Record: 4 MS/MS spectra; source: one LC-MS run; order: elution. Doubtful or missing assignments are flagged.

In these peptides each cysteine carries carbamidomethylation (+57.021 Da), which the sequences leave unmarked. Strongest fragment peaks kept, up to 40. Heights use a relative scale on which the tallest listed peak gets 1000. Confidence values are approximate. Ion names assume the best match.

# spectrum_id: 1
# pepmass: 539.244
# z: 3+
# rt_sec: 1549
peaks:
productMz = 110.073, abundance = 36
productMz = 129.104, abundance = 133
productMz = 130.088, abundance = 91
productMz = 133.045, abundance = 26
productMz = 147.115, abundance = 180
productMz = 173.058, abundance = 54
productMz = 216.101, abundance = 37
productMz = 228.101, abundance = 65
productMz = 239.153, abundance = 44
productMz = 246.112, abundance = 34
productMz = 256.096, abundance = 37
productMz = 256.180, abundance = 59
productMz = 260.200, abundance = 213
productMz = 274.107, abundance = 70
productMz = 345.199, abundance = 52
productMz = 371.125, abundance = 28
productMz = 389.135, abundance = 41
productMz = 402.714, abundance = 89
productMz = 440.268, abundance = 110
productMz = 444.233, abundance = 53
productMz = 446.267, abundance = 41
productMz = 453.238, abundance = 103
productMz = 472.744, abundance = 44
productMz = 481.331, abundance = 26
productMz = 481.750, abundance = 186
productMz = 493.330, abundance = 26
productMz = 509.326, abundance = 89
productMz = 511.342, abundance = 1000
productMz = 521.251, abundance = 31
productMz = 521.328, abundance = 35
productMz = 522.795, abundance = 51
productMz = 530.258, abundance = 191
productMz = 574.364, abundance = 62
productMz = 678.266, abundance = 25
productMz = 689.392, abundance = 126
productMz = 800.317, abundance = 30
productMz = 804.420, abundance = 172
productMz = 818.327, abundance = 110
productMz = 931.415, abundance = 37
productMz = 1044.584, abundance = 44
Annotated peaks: 147.12 -> y1 +K; 260.20 -> y2 +I; 130.09 -> y1-NH3; 110.07 -> immonium H; 133.05 -> immonium C(cam)
Peptide: [Gln->pyro-Glu]-QTCDVCHGTGQEIK
Reliability: 0.60

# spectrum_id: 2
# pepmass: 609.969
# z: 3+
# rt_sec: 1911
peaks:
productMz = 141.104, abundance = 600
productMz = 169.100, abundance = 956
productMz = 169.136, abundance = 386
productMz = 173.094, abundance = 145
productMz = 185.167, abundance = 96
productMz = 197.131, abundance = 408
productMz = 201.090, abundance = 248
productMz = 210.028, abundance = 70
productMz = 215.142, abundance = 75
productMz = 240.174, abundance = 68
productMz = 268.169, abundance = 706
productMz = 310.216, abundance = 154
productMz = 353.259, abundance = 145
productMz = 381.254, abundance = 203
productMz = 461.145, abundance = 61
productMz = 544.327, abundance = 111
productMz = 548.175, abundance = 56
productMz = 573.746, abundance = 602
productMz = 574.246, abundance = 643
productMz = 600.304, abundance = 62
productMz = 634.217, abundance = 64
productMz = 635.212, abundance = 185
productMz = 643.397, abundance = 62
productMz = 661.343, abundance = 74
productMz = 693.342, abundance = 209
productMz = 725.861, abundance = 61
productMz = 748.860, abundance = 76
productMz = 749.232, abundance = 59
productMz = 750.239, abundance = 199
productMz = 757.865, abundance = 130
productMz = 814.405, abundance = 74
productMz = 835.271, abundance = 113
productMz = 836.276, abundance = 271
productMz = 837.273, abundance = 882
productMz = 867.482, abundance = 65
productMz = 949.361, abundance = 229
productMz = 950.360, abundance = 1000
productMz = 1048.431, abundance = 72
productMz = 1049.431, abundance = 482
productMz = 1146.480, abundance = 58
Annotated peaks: 544.33 -> y5; 643.40 -> y6 +V; 867.48 -> y8 +SH; 600.30 -> y11²⁺ +M[Oxidation]GQ; 693.34 -> y13²⁺ +GE; 757.87 -> y14²⁺ +E; 814.41 -> y15²⁺ +I; 201.09 -> b2 +AE; 1048.43 -> b10; 661.34 -> y13-CH4SO²⁺; 725.86 -> y14-CH4SO²⁺; 748.86 -> y14-H2O²⁺; 173.09 -> a2
Peptide: AEIEGEM[Oxidation]GQSHVGLQAR
Reliability: 0.90

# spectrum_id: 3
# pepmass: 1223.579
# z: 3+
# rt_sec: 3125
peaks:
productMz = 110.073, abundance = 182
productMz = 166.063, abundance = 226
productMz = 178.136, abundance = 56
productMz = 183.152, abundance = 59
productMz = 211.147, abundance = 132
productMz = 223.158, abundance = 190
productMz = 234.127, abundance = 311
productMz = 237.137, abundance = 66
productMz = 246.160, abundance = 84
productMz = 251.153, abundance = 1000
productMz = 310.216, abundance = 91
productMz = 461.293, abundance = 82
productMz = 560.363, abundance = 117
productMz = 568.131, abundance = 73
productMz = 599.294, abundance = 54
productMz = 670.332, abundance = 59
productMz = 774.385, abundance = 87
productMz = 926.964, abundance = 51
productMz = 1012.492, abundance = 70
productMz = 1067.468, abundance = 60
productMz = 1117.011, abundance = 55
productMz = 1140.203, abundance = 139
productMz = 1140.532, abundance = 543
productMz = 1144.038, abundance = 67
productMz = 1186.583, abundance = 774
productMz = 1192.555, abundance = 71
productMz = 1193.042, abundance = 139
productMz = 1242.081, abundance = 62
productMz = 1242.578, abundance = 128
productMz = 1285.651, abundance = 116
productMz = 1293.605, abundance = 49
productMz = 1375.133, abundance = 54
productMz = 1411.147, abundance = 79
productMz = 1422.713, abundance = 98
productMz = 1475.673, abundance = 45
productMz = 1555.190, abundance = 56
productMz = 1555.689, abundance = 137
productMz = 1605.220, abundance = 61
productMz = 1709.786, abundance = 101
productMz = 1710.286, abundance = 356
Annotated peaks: 246.16 -> y2 +AR; 774.39 -> y7; 1186.58 -> y11; 1285.65 -> y12 +V; 1422.71 -> y13 +H; 1012.49 -> y19²⁺; 1293.61 -> y24²⁺; 1375.13 -> y25²⁺ +Y; 1555.19 -> y28²⁺ +CEA; 1709.79 -> y31²⁺ +PLV; 1140.20 -> y31³⁺; 251.15 -> b2 +LH; 461.29 -> b4 +PL; 560.36 -> b5 +V; 599.29 -> b10²⁺; 1242.08 -> b22²⁺; 223.16 -> a2; 183.15 -> internal-PL-CO; 211.15 -> internal-PL; 237.14 -> internal-VH; 310.22 -> internal-PLV; 670.33 -> internal-PLVCEA; 110.07 -> immonium H; 1140.53 -> y31³⁺ M+1; 1242.58 -> b22²⁺ M+1; 1555.69 -> y28²⁺ M+1; 1710.29 -> y31²⁺ M+1
Peptide: LHPLVCEAYNADFDGDQMAVHVPLSDEAQAEAR
Reliability: 0.90

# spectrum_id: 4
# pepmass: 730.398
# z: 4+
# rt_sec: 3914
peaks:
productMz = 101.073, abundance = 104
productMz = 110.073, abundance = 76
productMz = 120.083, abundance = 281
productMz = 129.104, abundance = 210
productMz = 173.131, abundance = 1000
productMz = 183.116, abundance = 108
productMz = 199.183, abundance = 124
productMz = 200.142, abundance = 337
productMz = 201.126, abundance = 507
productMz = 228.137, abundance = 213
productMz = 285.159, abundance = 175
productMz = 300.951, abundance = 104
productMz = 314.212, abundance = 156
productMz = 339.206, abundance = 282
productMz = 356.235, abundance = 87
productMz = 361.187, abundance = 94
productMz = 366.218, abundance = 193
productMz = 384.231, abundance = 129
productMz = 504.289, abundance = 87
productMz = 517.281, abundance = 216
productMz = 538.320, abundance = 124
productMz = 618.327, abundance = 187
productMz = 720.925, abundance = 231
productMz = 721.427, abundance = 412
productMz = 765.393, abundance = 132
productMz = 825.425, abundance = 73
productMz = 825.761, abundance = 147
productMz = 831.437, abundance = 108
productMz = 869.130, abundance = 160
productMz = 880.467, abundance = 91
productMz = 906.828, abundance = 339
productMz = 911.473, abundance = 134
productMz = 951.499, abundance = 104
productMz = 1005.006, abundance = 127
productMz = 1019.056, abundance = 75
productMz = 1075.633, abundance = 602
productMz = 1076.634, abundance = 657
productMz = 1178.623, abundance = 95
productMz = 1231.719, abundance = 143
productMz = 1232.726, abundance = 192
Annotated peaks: 361.19 -> y3 +GER; 517.28 -> y5 +GV; 618.33 -> y6 +T; 765.39 -> y7 +F; 951.50 -> y9 +SV; 1178.62 -> y12 +GGI; 1005.01 -> y19²⁺; 831.44 -> y23³⁺; 869.13 -> y24³⁺ +I; 906.83 -> y25³⁺ +L; 201.13 -> b2 +TV; 314.21 -> b3 +L; 183.12 -> b2-H2O; 538.32 -> b5-NH3; 1019.06 -> b19-H2O²⁺; 173.13 -> a2; 200.14 -> internal-NI-CO; 228.14 -> internal-NI; 101.07 -> immonium Q; 110.07 -> immonium H; 120.08 -> immonium F
Peptide: TVLIQELIHNIAEEHGGISVFTGVGER
Reliability: 0.90

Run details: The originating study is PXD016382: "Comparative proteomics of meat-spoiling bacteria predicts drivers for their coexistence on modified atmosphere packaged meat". Sample conditions: material: bacterial cells; medium: meat simulation medium; time: exponential growth phase. The enzyme used for digestion was trypsin. Spectra were acquired by HCD fragmentation; the instrument was Q Exactive HF-X.